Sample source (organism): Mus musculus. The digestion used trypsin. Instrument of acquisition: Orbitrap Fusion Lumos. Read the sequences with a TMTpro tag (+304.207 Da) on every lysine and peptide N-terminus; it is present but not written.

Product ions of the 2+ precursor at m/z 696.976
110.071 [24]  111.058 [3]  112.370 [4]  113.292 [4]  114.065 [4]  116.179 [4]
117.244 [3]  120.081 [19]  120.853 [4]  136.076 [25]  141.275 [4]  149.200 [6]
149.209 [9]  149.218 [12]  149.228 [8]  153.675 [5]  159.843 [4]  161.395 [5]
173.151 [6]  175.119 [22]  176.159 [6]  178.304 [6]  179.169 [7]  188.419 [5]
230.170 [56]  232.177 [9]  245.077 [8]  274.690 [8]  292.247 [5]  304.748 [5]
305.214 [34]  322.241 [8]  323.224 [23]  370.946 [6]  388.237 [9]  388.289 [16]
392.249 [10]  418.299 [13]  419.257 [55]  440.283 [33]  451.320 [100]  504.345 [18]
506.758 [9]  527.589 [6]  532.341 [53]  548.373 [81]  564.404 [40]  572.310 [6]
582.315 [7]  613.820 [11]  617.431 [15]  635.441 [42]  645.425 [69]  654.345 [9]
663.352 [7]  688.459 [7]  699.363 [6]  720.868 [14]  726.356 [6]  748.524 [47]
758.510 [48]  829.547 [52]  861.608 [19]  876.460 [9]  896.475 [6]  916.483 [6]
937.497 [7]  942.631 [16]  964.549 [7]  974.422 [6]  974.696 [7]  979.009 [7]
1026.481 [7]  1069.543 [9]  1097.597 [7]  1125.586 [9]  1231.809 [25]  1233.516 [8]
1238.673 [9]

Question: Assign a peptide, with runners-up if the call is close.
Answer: NLILALK 0.99

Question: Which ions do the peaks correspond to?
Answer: tag ion at 305.214 | b1 at 419.257 | y1 at 451.320 | a2 at 504.345 | b2 at 532.341 | y2 at 564.404 | a3 at 617.431 | y3 at 635.441 | b3 at 645.425 | p-NH3^2+ at 688.459 | y4 at 748.524 | b4 at 758.510 | b5 at 829.547 | y5 at 861.608 | b6 at 942.631 | y6 at 974.696

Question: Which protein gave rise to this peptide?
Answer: Coiled-coil domain-containing protein 69 (Ccdc69, Q3TCJ8), residues 147 to 153.

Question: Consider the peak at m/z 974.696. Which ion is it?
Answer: The annotation at m/z 974.696 is y6, which stands for the last 6 residues (LILALK), charge 1+.

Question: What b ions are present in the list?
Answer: b1, b2, b3, b4, b5 and b6.

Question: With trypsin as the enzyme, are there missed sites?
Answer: None.